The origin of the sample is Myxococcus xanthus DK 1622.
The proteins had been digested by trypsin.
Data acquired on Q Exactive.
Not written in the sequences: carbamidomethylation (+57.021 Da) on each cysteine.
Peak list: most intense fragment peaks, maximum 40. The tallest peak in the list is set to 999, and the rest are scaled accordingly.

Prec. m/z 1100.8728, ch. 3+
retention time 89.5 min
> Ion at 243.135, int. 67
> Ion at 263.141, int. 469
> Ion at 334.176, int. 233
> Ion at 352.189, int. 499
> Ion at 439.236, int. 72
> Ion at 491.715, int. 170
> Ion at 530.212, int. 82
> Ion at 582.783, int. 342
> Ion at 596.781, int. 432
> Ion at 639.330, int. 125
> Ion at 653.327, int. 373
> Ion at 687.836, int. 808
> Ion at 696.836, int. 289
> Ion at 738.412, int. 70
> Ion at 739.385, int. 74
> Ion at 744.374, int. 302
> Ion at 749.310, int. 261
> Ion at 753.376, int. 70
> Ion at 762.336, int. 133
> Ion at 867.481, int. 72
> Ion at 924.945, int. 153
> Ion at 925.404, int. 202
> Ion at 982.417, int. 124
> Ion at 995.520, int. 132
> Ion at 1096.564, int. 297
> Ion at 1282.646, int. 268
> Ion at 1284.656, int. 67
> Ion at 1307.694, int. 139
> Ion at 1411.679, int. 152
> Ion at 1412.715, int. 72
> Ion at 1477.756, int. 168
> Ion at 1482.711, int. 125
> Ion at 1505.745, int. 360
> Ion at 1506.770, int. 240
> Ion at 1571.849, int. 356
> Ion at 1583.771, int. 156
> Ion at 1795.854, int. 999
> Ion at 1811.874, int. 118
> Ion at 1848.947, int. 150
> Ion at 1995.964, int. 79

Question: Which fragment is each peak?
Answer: {"y3": 439.236, "y6": 738.412, "y8": 995.520, "y9": 1096.564, "y10": 1282.646, "y11": 1411.679, "y12": 1482.711, "y13": 1583.771, "y15": 1795.854, "y17": 1995.964, "b6": 762.336, "b7": 925.404, "b8": 982.417, "b8²⁺": 491.715, "b10²⁺": 596.781, "b11²⁺": 653.327, "b12²⁺": 696.836, "b13": 1505.745, "b13²⁺": 753.376, "b12-H2O²⁺": 687.836, "b13-H2O²⁺": 744.374, "a13": 1477.756}

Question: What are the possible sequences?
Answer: RMYSSHYGPIISIPDTAEWTEQSVLTYR (prob. 99%)